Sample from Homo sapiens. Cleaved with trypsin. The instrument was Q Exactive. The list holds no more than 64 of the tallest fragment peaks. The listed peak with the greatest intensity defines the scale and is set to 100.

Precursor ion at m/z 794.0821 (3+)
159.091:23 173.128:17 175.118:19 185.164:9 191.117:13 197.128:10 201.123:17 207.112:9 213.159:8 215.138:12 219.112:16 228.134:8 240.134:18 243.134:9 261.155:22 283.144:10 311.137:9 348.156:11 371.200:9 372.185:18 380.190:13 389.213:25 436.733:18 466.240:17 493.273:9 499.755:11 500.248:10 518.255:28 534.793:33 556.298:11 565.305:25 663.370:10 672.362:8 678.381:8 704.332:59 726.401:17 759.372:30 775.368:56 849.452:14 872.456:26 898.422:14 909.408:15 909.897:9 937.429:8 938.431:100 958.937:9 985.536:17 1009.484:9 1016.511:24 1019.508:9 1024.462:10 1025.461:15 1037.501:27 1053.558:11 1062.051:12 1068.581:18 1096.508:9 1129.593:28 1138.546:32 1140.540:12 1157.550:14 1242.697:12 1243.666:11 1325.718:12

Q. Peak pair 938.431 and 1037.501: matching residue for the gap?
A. Observed 99.070, residue mass 99.068, matched to valine (V).

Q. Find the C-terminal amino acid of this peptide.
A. Lysine (K).

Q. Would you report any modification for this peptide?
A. No modifications to list.

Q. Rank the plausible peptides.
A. GSLPPQHGLELLTVYAWEQGGK (99%)

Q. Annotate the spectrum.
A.
mz,ion
159.091,immonium W
173.128,int(SL-CO)
197.128,int(LT-H2O)
201.123,int(SL)
215.138,int(LT)
240.134,b3-H2O
243.134,int(LE)
261.155,y3
371.200,y4-H2O
372.185,y4-NH3
389.213,y4
499.755,b10-H2O++
500.248,y5-H2O
518.255,y5
556.298,b11-H2O++
565.305,b11++
663.370,b13-H2O++
672.362,b13++
704.332,y6
775.368,y7
938.431,y8
1016.511,b10
1037.501,y9
1062.051,y19++
1129.593,b11
1138.546,y10
1325.718,b13-H2O

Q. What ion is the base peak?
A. m/z: 938.431 | Ion: y8 | Description: the last 8 residues (YAWEQGGK), charge 1+

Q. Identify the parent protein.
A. 2'-5'-oligoadenylate synthase 3 (OAS3, Q9Y6K5), residues 964 to 985.